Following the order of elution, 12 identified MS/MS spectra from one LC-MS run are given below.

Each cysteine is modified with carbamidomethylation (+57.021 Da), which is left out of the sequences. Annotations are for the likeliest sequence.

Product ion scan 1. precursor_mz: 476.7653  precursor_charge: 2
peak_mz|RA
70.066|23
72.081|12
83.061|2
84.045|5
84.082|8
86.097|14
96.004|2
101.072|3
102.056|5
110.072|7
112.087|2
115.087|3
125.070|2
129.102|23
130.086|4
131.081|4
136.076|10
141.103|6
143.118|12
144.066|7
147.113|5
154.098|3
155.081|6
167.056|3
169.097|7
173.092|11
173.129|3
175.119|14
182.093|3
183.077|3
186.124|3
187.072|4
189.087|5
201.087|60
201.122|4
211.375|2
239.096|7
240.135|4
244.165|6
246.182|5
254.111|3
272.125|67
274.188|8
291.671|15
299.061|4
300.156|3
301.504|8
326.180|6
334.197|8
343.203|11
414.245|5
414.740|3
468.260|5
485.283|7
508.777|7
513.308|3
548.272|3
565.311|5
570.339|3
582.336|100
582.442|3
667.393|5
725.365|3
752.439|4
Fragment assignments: immonium P 70.07; immonium V 72.08; immonium E-H2O 84.05; immonium E 102.06; immonium R-NH3 112.09; internal PA-CO 141.10; internal PA 169.10; a2 173.09; y1 175.12; b2-H2O 183.08; b2 201.09; internal PAA 240.14; b3-H2O 254.11; b3 272.13; y6++ 291.67; internal EAV 300.16; y3-NH3 326.18; y4 414.25; y5-NH3 468.26; y5 485.28; y6-NH3 565.31; y6 582.34; y8 752.44
Matches:
* AEAVPAAPAR	confident
Calculated mass: 951.5138 Da
From protein: Pantothenate synthetase (panC, A0ABY6I9I8)
Protein's organism: Streptomyces peucetius

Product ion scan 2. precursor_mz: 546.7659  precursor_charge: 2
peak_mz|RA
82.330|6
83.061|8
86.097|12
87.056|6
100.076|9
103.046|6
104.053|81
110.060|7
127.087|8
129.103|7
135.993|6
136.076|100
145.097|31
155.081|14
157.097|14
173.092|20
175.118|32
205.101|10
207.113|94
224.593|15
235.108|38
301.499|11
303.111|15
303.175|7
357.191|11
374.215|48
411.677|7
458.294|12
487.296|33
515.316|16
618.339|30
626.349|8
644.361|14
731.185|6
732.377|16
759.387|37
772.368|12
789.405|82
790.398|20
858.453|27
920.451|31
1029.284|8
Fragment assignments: immonium L/I 86.10; immonium N 87.06; immonium M 104.05; a2 145.10; b2-H2O 155.08; b2 173.09; y1 175.12; internal MGN 303.11; y2 303.18; y3-NH3 357.19; y3 374.22; y4 487.30; y5 618.34; y6 732.38; y7-NH3 772.37; y7 789.41; y8 920.45
Matches:
* ATMGNMIAQR	probable
Calculated mass: 1091.5216 Da
From protein: Proteasome subunit beta (prcB, A0ABY6I5F2)
Protein's organism: Streptomyces peucetius

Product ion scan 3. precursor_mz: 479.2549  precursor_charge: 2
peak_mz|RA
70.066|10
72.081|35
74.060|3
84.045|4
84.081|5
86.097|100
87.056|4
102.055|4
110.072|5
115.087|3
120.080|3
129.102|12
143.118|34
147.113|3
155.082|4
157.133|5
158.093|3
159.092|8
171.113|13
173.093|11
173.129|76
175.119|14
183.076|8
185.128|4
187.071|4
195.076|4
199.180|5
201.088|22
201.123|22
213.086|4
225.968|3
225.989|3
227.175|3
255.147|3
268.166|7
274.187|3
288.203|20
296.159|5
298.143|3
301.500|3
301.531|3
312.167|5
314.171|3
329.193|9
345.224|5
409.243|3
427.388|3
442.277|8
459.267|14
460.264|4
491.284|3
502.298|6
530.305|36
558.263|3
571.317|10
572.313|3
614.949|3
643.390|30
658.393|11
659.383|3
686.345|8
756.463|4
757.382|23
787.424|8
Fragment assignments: immonium P 70.07; immonium E-H2O 84.05; immonium L/I 86.10; immonium E 102.06; internal LG-CO 143.12; internal GP 155.08; internal LA-CO 157.13; y1-NH3 158.09; internal LG 171.11; a2 173.13; y1 175.12; internal LA 185.13; internal AD 187.07; b2 201.12; y2-NH3 255.15; internal LGP 268.17; y3-NH3 312.17; y3 329.19; y4 442.28; y5 571.32; y7 757.38
Matches:
* SLADELGPR	confident
Calculated mass: 956.4927 Da
Looks chimeric with: EAILANAVR (2+, m/z 478.78): b2 201.09; y2 274.19; b3 314.17; y3 345.22; y4 459.27; y5 530.31; y6 643.39

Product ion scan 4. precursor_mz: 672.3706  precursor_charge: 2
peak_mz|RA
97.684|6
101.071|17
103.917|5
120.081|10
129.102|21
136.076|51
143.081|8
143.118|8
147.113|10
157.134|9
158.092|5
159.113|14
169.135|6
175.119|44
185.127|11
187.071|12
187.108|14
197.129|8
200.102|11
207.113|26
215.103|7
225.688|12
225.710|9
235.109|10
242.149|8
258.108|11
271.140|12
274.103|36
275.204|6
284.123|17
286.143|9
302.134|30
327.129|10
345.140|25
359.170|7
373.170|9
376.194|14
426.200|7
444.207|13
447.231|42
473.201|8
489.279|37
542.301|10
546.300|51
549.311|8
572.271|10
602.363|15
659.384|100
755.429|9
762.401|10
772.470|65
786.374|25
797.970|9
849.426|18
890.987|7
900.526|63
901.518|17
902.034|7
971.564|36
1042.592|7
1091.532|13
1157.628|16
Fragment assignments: immonium Q 101.07; internal AA 143.08; y1-NH3 158.09; a2 159.11; y1 175.12; internal DA 187.07; b2 187.11; internal AQ 200.10; internal QI 242.15; internal DAA 258.11; internal AAQ 271.14; internal SDA 274.10; b3-H2O 284.12; b3 302.13; internal SDAA 345.14; y3-NH3 359.17; b4 373.17; y3 376.19; b5-H2O 426.20; b5 444.21; y4 447.23; y5 546.30; b6 572.27; y6 659.38; y7 772.47; y8 900.53; y9 971.56; y10 1042.59; y11 1157.63
Matches:
* VSDAAQILVASNR	confident
Calculated mass: 1342.7205 Da
From protein: Trehalose-6-phosphate synthase (OGH68_16450, A0ABY6I7E3)
Protein's organism: Streptomyces peucetius
Looks chimeric with: IATFSNYQGGQSCISVQR (3+, m/z 672.66): b2 185.13; y4 489.28; y5 602.36; y7 849.43; y10 1091.53

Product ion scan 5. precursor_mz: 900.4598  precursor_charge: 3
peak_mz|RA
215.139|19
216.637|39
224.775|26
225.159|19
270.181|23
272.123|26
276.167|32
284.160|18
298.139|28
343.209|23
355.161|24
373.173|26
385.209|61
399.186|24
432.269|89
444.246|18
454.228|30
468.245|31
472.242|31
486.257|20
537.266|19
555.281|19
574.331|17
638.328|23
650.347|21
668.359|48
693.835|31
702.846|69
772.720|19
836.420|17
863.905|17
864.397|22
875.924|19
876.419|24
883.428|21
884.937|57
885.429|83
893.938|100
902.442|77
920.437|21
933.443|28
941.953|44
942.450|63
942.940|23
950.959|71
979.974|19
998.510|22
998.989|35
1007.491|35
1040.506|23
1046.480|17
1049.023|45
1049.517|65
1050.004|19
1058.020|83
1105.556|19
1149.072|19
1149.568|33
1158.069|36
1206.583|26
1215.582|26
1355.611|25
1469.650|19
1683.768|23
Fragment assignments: internal LT 215.14; y3++ 216.64; b3 270.18; internal GVD 272.12; b4 385.21; y3 432.27; a5 444.25; b5-H2O 454.23; b5 472.24; y11++ 638.33; b7-H2O 668.36; y12-H2O++ 693.84; y12++ 702.85; y15-H2O++ 836.42; y16-H2O++ 884.94; y16-NH3++ 885.43; y16++ 893.94; y17-H2O++ 941.95; y17-NH3++ 942.45; y17++ 950.96; y18-H2O++ 998.51; y18-NH3++ 998.99; y18++ 1007.49; y19-H2O++ 1049.02; y19-NH3++ 1049.52; y19++ 1058.02; y20-H2O++ 1105.56; y21-H2O++ 1149.07; y21-NH3++ 1149.57; y21++ 1158.07; y22-H2O++ 1206.58; y22++ 1215.58
Matches:
* LGVDSLTINPGLDESRPTESADTRR	probable
Calculated mass: 2698.3522 Da
From protein: Mannose-1-phosphate guanyltransferase (OGH68_05600, A0ABY6IHB4)
Protein's organism: Streptomyces peucetius

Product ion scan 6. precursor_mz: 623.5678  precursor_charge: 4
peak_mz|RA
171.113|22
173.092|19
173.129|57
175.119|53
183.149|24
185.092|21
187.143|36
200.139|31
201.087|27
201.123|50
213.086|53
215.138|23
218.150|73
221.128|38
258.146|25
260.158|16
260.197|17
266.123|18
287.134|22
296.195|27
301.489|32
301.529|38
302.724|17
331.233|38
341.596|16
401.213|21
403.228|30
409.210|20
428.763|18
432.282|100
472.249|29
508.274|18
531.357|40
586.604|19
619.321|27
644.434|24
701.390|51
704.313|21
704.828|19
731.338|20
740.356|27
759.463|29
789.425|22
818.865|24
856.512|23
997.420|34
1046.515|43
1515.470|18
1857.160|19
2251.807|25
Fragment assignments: y2-H2O 200.14; y2-NH3 201.12; y2 218.15; b3 287.13; y3 331.23; y8++ 428.76; y4 432.28; y5 531.36; y6 644.43; b12++ 704.31; y7 759.46; y8 856.51; b8-NH3 997.42
Matches:
* TGQWFEHQAHQGVEPDIVTLAK	probable
Calculated mass: 2490.2292 Da

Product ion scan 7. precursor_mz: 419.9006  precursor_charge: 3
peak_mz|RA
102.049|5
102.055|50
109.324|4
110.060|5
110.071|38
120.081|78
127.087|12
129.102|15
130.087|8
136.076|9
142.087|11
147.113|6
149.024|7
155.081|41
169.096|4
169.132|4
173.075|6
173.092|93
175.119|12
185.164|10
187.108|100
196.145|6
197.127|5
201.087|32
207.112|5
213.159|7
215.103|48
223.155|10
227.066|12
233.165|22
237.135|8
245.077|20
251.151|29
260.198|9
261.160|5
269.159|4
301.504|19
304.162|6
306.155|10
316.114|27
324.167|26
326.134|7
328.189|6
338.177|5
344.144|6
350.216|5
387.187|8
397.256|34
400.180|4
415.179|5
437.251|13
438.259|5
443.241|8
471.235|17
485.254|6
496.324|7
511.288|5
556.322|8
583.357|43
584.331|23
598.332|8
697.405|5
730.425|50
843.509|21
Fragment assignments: immonium E 102.06; immonium H 110.07; immonium F 120.08; y1-H2O 129.10; y1-NH3 130.09; y1 147.11; internal SV-H2O 169.10; a2 173.09; internal VL-CO 185.16; internal SV 187.11; b2 201.09; internal VL 213.16; internal DV 215.10; internal HL-CO 223.16; internal ED-H2O 227.07; internal LF-CO 233.17; internal VH 237.14; internal ED 245.08; internal HL 251.15; y2 260.20; internal LF 261.16; internal SVH-H2O 306.16; b3 316.11; internal SVH 324.17; internal EDV-H2O 326.13; internal DVL 328.19; internal EDV 344.14; a4 387.19; y3 397.26; b4 415.18; internal SVHL 437.25; internal FSVH 471.24; y4 496.32; y5 583.36; y6 730.43; y7 843.51
Matches:
* AEDVLFSVHLK	confident
Calculated mass: 1256.6765 Da

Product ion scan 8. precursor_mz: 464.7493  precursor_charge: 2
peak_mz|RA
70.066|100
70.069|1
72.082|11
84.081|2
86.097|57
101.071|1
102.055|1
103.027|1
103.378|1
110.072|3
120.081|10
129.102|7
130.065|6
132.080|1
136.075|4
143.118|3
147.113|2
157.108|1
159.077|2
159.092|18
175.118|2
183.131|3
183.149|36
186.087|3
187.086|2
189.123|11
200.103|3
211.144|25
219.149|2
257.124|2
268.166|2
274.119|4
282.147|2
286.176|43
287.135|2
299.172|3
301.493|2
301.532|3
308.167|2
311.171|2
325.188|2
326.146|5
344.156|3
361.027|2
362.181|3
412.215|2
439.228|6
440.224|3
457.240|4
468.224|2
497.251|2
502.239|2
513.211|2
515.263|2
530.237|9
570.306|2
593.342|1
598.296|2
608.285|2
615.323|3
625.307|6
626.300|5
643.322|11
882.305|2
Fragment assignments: immonium P 70.07; immonium L/I 86.10; immonium Q 101.07; internal SA 159.08; immonium W 159.09; internal LP-CO 183.15; internal QG 186.09; y2 189.12; internal AQ 200.10; internal LP 211.14; internal AQG 257.12; y3-H2O 268.17; b2 274.12; y3 286.18; internal SAQ 287.14; internal QGL 299.17; internal SAQG 344.16; a5 502.24; b5-NH3 513.21; b5 530.24; a6 615.32; b6-H2O 625.31; b6-NH3 626.30; b6 643.32
Matches:
* WSAQGLPLG	probable
Calculated mass: 927.4814 Da
From protein: ABC transporter ATP-binding protein (OGH68_07805, A0ABY6I341)
Protein's organism: Streptomyces peucetius

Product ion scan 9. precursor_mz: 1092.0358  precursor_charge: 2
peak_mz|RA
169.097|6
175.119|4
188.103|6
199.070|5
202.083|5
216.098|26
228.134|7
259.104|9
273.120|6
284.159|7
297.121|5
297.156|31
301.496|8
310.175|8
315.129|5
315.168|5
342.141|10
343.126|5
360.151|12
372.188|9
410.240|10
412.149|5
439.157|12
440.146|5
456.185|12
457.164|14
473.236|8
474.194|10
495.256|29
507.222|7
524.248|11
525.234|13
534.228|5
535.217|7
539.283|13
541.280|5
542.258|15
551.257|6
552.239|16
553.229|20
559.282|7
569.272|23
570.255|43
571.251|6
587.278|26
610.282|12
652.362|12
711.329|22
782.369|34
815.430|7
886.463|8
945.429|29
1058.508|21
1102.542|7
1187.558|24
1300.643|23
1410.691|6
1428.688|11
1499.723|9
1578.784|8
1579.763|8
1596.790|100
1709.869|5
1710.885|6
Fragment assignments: internal PA 169.10; a2 188.10; b2-NH3 199.07; internal SN 202.08; b2 216.10; internal NL 228.13; internal GSN 259.10; b3 273.12; internal PAQ 297.16; y2 310.18; internal SNL 315.17; b4-H2O 342.14; b4-NH3 343.13; b4 360.15; internal GSNL 372.19; internal LPAQ 410.24; b5-H2O 456.19; b5-NH3 457.16; b5 474.19; y5 495.26; internal PAQIE 539.28; a6 559.28; b6-H2O 569.27; b6-NH3 570.26; b6 587.28; y6 610.28; internal PAQIEL 652.36; y7 711.33; y8 782.37; y9 945.43; y10 1058.51; y11 1187.56; y12 1300.64; y13-H2O 1410.69; y13 1428.69; y15-H2O 1578.78; y15-NH3 1579.76; y15 1596.79; y16 1709.87; y16 M+1 1710.89
Matches:
* NTGSNLPAQIELYATDGGAYK	confident
Calculated mass: 2182.0542 Da
From protein: Fumarate hydratase class I (OGH68_23660, A0ABY6IAZ1)
Protein's organism: Streptomyces peucetius

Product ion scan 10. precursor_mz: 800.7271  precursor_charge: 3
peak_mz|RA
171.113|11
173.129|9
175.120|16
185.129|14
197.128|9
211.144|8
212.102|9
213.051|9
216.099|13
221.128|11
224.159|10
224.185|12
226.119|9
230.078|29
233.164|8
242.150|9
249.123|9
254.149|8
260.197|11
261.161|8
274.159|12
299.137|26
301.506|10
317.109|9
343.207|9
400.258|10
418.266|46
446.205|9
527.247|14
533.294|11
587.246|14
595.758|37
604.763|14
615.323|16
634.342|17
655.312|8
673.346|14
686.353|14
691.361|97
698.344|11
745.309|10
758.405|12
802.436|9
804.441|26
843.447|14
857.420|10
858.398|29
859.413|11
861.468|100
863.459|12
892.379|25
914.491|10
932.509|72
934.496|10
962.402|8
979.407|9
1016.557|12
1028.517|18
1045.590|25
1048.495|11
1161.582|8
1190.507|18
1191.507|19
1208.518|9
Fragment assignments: internal GL 171.11; internal LA 185.13; b2-NH3 213.05; internal SQ 216.10; internal TF-CO 221.13; b2 230.08; internal FL-CO 233.16; internal LAG 242.15; internal TF 249.12; y2 260.20; internal FL 261.16; b3 317.11; y4-H2O 400.26; y4 418.27; y5 533.29; b11-H2O++ 595.76; b11++ 604.76; y6 634.34; y7-H2O 673.35; y7 691.36; b7 745.31; y8 804.44; y9 861.47; b8 892.38; y10-H2O 914.49; y10 932.51; b9 979.41; y11 1045.59; b11-H2O 1190.51; b11-H2O M+1 1191.51; b11 1208.52
Matches:
* DNSDNKAFSQTFLAGLGTDGTIK	confident
Calculated mass: 2399.1605 Da

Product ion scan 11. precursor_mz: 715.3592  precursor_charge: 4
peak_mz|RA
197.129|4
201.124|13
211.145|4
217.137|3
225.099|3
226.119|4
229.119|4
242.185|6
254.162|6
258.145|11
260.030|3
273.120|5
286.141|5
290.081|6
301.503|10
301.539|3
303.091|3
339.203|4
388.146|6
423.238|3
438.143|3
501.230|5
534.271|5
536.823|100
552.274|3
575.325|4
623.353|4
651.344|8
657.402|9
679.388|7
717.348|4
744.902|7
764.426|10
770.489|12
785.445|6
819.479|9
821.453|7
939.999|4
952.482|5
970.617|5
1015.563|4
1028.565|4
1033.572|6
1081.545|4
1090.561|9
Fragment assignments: a2 201.12; internal PI 211.15; internal SH 225.10; b2 229.12; y2-H2O 254.16; internal LGD 286.14; internal EC 290.08; b5-H2O 534.27; y9++ 536.82; b5 552.27; a6 623.35; b6 651.34; y12++ 679.39; y13++ 744.90; b7 764.43; y7 819.48; b8 821.45; b9 952.48; b10 1081.55
Matches:
* DIVSHVIGMECEMLGDPRPIHSLPR	probable
Calculated mass: 2857.4037 Da

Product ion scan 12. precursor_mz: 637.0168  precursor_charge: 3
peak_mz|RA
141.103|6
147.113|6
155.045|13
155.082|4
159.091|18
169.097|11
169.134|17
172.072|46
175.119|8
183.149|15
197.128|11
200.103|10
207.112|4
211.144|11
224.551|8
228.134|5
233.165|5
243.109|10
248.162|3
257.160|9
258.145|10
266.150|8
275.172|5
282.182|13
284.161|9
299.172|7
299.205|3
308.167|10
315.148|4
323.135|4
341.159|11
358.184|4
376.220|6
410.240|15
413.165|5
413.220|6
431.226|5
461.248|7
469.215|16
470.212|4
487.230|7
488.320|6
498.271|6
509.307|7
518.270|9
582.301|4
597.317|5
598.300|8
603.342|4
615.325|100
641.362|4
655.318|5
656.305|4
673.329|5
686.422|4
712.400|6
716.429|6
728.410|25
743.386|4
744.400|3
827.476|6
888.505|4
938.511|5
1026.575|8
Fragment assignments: internal AP-CO 141.10; y1 147.11; b2-NH3 155.05; internal PG 155.08; immonium W 159.09; internal AP 169.10; internal PV-CO 169.13; b2 172.07; internal PL-CO 183.15; internal PV 197.13; internal AQ 200.10; internal PL 211.14; internal QV 228.13; b3 243.11; y2-H2O 257.16; y2-NH3 258.15; internal PVS-H2O 266.15; y2 275.17; internal PLA 282.18; internal PVS 284.16; internal AQV 299.17; y5++ 308.17; internal WQ 315.15; b4-NH3 323.14; internal PGW 341.16; internal PLAQ 410.24; internal PVSF 431.23; y3 461.25; internal PLAQV 509.31; y4 518.27; y5-NH3 598.30; y5 615.33; internal PVSFPL 641.36; b7-H2O 655.32; b7-NH3 656.31; b7 673.33; y6 728.41; y7 827.48; y8-NH3 938.51; y9 1026.58
Matches:
* GNAPVSFPLAQVIPGWQK	confident
Calculated mass: 1908.0258 Da
From protein: Peptidyl-prolyl cis-trans isomerase (OGH68_06850, A0ABY6I2K7)
Protein's organism: Streptomyces peucetius

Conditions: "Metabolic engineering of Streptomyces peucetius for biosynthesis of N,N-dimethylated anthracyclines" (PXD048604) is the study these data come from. Sampled organism(s): Streptomyces peucetius subsp. caesius. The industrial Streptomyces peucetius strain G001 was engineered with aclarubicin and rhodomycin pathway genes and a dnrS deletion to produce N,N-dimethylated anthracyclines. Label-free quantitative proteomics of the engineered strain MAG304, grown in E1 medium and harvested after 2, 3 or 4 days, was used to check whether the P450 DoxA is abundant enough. The digesting enzyme was trypsin. The measurements used Q Exactive HF as the mass spectrometer and HCD for fragmentation.